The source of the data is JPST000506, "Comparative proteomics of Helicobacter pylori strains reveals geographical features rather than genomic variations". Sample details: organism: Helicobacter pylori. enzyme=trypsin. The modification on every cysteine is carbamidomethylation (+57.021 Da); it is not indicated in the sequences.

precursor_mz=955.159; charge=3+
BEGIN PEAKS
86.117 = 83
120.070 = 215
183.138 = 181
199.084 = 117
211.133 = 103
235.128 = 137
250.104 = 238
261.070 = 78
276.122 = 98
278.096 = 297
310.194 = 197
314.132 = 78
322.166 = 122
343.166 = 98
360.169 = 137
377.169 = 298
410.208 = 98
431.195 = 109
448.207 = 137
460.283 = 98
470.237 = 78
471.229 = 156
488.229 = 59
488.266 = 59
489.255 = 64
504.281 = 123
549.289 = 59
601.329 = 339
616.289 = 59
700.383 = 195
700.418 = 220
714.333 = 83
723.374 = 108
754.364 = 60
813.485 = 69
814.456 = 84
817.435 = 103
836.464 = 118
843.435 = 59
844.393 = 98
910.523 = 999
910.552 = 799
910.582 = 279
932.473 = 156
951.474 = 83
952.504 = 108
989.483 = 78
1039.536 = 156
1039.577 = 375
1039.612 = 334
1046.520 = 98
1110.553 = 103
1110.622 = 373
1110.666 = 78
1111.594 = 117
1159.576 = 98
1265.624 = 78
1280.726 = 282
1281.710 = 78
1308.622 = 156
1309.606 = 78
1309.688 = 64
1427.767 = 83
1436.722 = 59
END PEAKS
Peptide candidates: {"NYVAFKLDELDQFGLAEPIVIQQGR": 0.99}
Modified residues: none; Backbone bonds with an ion: 12 of 24; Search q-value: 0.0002; From protein: Sec translocon accessory complex subunit YajC (yajC, O26075); Location: 82-106; Protein's organism: Helicobacter pylori; Order taken from the database: N1-K6, E9-D11, G14-L15, V20-I21, Q22-R25
Identified fragments: y3-NH3 (343.17); b4-NH3 (431.20); y4-NH3 (471.23); y4 (488.27); int(FKLD) (504.28); y6 (700.42); b6 (723.37); y7 (813.49); b7 (836.46); y8 (910.55); b8 (951.47); y9 (1039.58); y10 (1110.62); y12 (1280.73); b11 (1308.62); b12 (1436.72)